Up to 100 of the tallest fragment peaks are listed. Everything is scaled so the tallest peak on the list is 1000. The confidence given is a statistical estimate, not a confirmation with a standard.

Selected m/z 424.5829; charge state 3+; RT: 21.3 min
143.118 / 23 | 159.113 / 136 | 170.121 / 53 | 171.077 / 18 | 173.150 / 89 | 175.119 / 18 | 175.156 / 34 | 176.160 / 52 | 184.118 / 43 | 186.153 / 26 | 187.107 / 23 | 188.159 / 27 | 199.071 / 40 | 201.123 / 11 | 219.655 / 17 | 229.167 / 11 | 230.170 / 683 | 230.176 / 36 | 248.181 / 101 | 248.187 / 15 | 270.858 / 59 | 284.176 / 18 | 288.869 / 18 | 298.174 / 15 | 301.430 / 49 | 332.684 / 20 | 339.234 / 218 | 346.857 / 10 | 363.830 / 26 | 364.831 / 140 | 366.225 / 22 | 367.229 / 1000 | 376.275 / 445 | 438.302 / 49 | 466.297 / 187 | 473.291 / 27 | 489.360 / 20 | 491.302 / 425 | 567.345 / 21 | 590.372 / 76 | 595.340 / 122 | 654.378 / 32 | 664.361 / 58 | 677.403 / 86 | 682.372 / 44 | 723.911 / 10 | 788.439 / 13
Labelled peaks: {"376.275": "y1", "491.302": "y2", "590.372": "y3", "677.403": "y4", "367.229": "b1", "184.118": "b1++", "466.297": "b2", "595.340": "b3", "298.174": "b3++", "682.372": "b4", "473.291": "y2-H2O", "788.439": "y5-H2O", "664.361": "b4-H2O", "332.684": "b4-H2O++", "339.234": "a1", "438.302": "a2", "567.345": "a3", "654.378": "a4", "159.113": "int. SV-CO", "187.107": "int. SV", "230.170": "whole tag"}
Call: [TMT6plex]-HVESVDK[TMT6plex] (0.99)
Error: -1.4 ppm | Matched intensity: 80% | Bonds covered: 6 of 6

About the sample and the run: Taxonomy: Mus musculus. Recorded for this sample: run type: fraction series; material: hippocampus; time: 12 months of age; extract: RIPA-insoluble fraction (8 M urea, 2% SDS); tmt mix: wild type and N40K transgenic; fraction: 32. Peptides were generated by digestion with trypsin. Acquired on Q Exactive HF with HCD.